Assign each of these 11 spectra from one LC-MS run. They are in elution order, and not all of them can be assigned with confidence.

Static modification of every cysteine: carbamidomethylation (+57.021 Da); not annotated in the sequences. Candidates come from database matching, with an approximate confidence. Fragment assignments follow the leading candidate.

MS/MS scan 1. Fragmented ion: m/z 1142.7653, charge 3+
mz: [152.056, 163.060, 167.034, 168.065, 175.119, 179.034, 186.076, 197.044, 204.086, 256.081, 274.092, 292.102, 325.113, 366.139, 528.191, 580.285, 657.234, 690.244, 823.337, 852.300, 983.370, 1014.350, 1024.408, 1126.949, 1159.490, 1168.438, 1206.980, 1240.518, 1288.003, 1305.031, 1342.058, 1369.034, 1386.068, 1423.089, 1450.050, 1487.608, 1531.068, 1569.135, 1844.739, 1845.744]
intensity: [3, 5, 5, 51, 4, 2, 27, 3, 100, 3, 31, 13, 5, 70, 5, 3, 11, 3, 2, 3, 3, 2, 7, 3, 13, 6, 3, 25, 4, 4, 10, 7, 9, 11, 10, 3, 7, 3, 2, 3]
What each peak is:
| m/z | ion |
|---|---|
| 175.119 | y(1) |
| 823.337 | y(7) |
| 983.370 | y(8) |
| 1168.438 | y(10) |
| 168.065 | HexNAc-2H2O |
| 186.076 | HexNAc-H2O |
| 204.086 | HexNAc |
| 366.139 | HexHexNAc |
| 528.191 | Hex2HexNAc |
| 1024.408 | Y1++ |
| 1206.980 | Y3++ |
| 1288.003 | Y4++ |
| 1369.034 | Y5++ |
| 1844.739 | Y0 |
| 1845.744 | Y0 M+1 |
Potential peptides:
#1 FANNTEGQCGTCTNDR plus an N-glycan near 1582 Da; its composition is open (prob. 0.90)

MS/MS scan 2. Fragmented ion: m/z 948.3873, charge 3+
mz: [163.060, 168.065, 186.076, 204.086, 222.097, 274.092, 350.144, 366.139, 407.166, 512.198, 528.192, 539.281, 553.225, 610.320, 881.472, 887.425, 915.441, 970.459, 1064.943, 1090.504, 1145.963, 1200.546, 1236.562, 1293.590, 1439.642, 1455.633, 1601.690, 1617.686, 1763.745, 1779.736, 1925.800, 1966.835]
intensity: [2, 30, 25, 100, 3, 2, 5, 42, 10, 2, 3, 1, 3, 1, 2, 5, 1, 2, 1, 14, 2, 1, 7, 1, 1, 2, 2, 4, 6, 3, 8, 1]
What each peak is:
| m/z | ion |
|---|---|
| 539.281 | y(5) |
| 610.320 | y(6) |
| 168.065 | HexNAc-2H2O |
| 186.076 | HexNAc-H2O |
| 204.086 | HexNAc |
| 366.139 | HexHexNAc |
| 512.198 | HexHexNAcFuc |
| 528.192 | Hex2HexNAc |
| 887.425 | Y0 |
| 1090.504 | Y1 |
| 1236.562 | Y1+Fuc |
| 1293.590 | Y2 |
| 1439.642 | Y2+Fuc |
| 1455.633 | Y3 |
| 1617.686 | Y4 |
| 1779.736 | Y5 |
Potential peptides:
#1 YNASSFAK carrying about 1956 Da of N-glycan of unsettled composition (prob. 0.90)

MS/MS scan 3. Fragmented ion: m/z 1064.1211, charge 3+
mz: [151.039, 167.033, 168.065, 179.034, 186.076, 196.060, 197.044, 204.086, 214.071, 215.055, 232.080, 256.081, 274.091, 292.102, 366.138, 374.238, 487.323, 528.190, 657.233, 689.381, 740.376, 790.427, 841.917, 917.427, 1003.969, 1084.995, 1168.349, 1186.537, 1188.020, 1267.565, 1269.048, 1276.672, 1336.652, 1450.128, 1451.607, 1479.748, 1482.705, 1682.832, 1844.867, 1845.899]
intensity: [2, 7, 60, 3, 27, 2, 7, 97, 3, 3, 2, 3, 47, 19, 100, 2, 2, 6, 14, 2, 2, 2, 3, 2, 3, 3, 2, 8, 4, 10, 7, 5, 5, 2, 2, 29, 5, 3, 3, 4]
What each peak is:
| m/z | ion |
|---|---|
| 374.238 | y(3) |
| 487.323 | y(4) |
| 689.381 | y(6) |
| 790.427 | y(7) |
| 168.065 | HexNAc-2H2O |
| 186.076 | HexNAc-H2O |
| 204.086 | HexNAc |
| 274.091 | NeuAc-H2O |
| 292.102 | NeuAc |
| 366.138 | HexHexNAc |
| 528.190 | Hex2HexNAc |
| 657.233 | HexHexNAcNeuAc |
| 740.376 | Y1++ |
| 841.917 | Y2++ |
| 1003.969 | Y4++ |
| 1084.995 | Y5++ |
| 1276.672 | Y0 |
| 1479.748 | Y1 |
| 1682.832 | Y2 |
| 1844.867 | Y3 |
Potential peptides:
#1 ITSN(HexNAc4Hex5NeuAc1)ATSDLNIK (prob. 0.90)

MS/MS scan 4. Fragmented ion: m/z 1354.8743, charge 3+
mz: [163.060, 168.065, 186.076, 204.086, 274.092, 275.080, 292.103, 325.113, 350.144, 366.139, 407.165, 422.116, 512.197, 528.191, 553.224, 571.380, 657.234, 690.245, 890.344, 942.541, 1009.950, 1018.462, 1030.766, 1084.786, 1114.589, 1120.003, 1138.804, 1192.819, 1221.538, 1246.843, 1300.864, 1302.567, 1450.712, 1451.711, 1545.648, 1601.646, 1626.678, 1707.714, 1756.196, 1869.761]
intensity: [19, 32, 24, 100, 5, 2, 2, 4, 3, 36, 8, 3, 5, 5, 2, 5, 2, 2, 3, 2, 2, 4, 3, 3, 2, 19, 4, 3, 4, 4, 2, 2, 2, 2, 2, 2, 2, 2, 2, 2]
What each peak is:
| m/z | ion |
|---|---|
| 571.380 | y(5) |
| 942.541 | y(8) |
| 1114.589 | y(10) |
| 275.080 | b(2) |
| 422.116 | b(3) |
| 168.065 | HexNAc-2H2O |
| 186.076 | HexNAc-H2O |
| 204.086 | HexNAc |
| 366.139 | HexHexNAc |
| 528.191 | Hex2HexNAc |
| 1018.462 | Y0++ |
| 1120.003 | Y1++ |
| 1221.538 | Y2++ |
| 1302.567 | Y3++ |
Potential peptides:
#1 CNM(ox)INGTDGDSFHPLITK plus an N-glycan near 2027 Da; its composition is open (prob. 0.90)

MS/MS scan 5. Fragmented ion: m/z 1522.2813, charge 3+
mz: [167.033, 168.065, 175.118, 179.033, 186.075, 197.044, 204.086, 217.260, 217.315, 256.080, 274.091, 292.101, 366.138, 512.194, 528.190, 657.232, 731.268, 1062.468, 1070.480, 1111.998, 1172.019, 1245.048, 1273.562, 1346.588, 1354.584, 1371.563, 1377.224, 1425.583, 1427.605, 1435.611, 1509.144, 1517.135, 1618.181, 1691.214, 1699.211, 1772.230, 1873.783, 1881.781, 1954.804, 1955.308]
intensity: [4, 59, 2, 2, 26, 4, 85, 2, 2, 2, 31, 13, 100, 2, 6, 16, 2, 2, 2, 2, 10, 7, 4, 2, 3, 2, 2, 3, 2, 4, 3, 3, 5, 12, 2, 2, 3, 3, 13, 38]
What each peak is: no assignments
Potential peptides: unidentified

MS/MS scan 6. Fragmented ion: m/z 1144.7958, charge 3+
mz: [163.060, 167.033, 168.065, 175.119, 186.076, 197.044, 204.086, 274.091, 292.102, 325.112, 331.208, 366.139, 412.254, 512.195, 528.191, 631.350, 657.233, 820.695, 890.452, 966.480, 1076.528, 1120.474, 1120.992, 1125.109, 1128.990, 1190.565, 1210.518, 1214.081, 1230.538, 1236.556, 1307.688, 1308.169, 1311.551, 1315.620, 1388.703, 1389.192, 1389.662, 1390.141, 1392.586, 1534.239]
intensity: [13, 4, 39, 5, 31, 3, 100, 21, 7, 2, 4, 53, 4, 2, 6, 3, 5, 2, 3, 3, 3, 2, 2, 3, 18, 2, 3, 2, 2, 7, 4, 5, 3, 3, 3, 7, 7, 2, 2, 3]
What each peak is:
| m/z | ion |
|---|---|
| 175.119 | y(1) |
| 331.208 | y(3) |
| 631.350 | y(6) |
| 890.452 | y(8) |
| 1076.528 | y(9) |
| 1236.556 | y(10) |
| 168.065 | HexNAc-2H2O |
| 186.076 | HexNAc-H2O |
| 204.086 | HexNAc |
| 366.139 | HexHexNAc |
| 528.191 | Hex2HexNAc |
| 820.695 | Y2+++ |
| 1128.990 | Y1++ |
| 1230.538 | Y2++ |
| 1311.551 | Y3++ |
| 1392.586 | Y4++ |
Potential peptides:
#1 QCNQTSVCWCVNSVGVR carrying about 1378 Da of N-glycan of unsettled composition (prob. 0.90)

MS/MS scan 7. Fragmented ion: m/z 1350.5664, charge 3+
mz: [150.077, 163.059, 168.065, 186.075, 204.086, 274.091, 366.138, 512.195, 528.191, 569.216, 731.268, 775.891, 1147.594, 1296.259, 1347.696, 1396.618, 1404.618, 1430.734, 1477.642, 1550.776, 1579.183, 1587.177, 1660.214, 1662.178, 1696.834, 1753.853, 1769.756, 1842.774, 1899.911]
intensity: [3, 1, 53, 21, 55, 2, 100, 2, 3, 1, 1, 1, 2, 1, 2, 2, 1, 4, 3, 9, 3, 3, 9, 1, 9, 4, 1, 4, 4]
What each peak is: no assignments
Potential peptides: unassigned

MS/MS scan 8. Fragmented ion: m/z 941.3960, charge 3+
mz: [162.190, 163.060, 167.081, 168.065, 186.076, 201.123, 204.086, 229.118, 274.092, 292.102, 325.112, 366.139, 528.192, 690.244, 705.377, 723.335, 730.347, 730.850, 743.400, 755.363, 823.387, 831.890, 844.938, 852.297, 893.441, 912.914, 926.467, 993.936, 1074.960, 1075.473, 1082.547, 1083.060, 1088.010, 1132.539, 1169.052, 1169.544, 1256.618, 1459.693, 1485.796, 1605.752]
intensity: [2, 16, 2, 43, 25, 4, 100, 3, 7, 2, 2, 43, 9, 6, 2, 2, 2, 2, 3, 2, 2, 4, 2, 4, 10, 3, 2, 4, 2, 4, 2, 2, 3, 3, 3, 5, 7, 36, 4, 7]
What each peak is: no assignments
Potential peptides: none found

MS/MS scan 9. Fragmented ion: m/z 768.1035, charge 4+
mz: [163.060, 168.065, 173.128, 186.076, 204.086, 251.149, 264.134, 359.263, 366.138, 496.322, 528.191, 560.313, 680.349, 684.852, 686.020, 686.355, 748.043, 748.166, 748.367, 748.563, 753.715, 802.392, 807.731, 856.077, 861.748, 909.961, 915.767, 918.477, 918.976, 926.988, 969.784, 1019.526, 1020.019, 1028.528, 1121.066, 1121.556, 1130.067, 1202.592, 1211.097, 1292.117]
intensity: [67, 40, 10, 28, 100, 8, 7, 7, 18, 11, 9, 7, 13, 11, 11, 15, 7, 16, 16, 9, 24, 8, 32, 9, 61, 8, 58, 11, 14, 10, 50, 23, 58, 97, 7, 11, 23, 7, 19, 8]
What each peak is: no assignments
Potential peptides: unknown

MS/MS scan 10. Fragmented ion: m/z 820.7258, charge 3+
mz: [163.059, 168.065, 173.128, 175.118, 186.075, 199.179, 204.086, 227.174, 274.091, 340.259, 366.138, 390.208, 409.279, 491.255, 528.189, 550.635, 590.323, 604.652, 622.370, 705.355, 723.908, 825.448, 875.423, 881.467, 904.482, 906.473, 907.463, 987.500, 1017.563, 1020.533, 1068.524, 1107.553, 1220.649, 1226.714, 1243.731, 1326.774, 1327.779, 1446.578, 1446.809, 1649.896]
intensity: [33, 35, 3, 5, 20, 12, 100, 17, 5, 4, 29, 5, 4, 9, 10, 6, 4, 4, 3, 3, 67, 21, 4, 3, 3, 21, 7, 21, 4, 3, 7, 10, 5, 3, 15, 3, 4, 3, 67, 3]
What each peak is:
| m/z | ion |
|---|---|
| 175.118 | y(1) |
| 390.208 | y(3) |
| 491.255 | y(4) |
| 590.323 | y(5) |
| 904.482 | y(8) |
| 1017.563 | y(9) |
| 227.174 | b(2) |
| 340.259 | b(3) |
| 409.279 | b(4)-H2O |
| 199.179 | a(2) |
| 168.065 | HexNAc-2H2O |
| 186.075 | HexNAc-H2O |
| 204.086 | HexNAc |
| 366.138 | HexHexNAc |
| 528.189 | Hex2HexNAc |
| 550.635 | Y2+++ |
| 604.652 | Y3+++ |
| 622.370 | Y0++ |
| 723.908 | Y1++ |
| 825.448 | Y2++ |
| 906.473 | Y3++ |
| 987.500 | Y4++ |
| 1068.524 | Y5++ |
| 1243.731 | Y0 |
| 1446.809 | Y1 |
| 1649.896 | Y2 |
Potential peptides:
#1 LLLSIN(HexNAc2Hex5)VTNTR (prob. 0.90)

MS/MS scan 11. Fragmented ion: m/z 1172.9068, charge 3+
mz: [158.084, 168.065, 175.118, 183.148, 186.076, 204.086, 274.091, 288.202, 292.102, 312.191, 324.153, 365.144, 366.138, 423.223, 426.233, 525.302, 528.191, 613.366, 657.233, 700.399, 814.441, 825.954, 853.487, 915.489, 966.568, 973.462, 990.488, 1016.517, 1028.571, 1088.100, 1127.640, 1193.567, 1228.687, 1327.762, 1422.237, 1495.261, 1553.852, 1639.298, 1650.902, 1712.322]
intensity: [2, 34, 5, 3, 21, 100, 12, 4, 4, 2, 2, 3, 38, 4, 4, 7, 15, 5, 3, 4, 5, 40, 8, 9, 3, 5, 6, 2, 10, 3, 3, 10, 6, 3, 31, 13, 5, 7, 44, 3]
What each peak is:
| m/z | ion |
|---|---|
| 175.118 | y(1) |
| 288.202 | y(2) |
| 613.366 | y(5) |
| 700.399 | y(6) |
| 814.441 | y(7) |
| 915.489 | y(8) |
| 1028.571 | y(9) |
| 1127.640 | y(10) |
| 1228.687 | y(11) |
| 1327.762 | y(12) |
| 1553.852 | y(14) |
| 1650.902 | y(15) |
| 825.954 | y(15)++ |
| 1088.100 | y(20)++ |
| 365.144 | b(3) |
| 990.488 | b(9) |
| 973.462 | b(9)-NH3 |
| 168.065 | HexNAc-2H2O |
| 186.076 | HexNAc-H2O |
| 204.086 | HexNAc |
| 366.138 | HexHexNAc |
| 528.191 | Hex2HexNAc |
| 1422.237 | Y1++ |
| 1495.261 | Y1+Fuc++ |
| 312.191 | TPI internal |
| 324.153 | PPE internal |
| 423.223 | VPPE internal |
| 426.233 | PITN internal |
| 525.302 | PITNV internal |
Potential peptides:
#1 SNYTPITNVPPEVTVLTNSPVELR with an N-glycan of about 876 Da, composition not settled (prob. 0.90)

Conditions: Cleavage enzyme: trypsin. The method of fragmentation was HCD.